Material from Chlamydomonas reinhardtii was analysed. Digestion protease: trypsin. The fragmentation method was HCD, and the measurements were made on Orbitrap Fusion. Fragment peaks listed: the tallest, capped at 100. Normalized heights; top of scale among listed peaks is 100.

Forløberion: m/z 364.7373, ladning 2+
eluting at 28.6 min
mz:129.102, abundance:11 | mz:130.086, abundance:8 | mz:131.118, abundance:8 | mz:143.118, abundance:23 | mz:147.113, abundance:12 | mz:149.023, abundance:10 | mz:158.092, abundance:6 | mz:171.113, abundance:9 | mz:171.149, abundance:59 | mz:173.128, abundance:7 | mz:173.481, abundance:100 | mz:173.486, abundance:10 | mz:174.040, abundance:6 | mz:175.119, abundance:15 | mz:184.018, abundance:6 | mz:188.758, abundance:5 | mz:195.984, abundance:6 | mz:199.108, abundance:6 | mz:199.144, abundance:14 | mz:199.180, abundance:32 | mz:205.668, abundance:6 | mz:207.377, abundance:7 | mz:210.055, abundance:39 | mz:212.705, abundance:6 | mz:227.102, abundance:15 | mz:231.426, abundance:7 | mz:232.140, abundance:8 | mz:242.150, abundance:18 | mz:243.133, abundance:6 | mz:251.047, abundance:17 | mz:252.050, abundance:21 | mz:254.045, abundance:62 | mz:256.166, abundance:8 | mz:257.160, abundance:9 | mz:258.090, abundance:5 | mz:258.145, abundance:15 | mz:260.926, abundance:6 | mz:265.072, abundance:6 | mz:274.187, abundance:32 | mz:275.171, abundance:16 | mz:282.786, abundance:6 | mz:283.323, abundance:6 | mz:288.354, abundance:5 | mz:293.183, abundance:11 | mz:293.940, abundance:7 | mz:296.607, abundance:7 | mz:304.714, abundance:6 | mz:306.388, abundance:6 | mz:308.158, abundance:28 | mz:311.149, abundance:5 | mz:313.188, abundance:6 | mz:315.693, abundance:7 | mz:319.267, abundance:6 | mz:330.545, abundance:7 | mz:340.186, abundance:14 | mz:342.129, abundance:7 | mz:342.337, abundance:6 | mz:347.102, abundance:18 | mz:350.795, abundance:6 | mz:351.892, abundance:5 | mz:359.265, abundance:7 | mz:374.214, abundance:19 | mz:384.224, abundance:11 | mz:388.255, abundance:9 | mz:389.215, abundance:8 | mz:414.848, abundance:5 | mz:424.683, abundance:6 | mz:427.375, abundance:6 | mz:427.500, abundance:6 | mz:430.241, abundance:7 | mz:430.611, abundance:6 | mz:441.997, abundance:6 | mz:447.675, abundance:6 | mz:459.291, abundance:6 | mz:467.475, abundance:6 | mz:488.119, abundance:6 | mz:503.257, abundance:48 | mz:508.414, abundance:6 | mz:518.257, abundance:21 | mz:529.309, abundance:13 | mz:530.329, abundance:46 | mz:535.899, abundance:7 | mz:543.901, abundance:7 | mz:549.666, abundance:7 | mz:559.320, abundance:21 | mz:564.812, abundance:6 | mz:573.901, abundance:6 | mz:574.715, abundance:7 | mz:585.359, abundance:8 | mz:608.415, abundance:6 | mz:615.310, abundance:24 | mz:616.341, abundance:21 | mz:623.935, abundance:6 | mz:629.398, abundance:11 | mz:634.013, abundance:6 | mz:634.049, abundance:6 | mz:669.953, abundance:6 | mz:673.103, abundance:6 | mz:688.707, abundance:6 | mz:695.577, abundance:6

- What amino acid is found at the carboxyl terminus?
  Lysine, i.e. K.

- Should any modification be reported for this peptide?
  No, nothing to report.

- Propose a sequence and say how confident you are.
  VVAALQK, high

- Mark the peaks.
  129.102 = y1-H2O, 130.086 = y1-NH3, 147.113 = y1, 171.149 = a2, 199.144 = b2, 257.160 = y2-H2O, 258.145 = y2-NH3, 275.171 = y2, 388.255 = y3, 459.291 = y4, 530.329 = y5, 629.398 = y6

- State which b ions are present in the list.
  b2.

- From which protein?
  Thioredoxin domain-containing protein (CHLRE_04g232602v5, A0A2K3DV02), residues 170 to 176.

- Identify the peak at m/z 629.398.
  The signal at m/z 629.398 corresponds to y6, namely the last 6 residues (VAALQK), charge 1+.

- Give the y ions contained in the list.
  y1, y2, y3, y4, y5 and y6.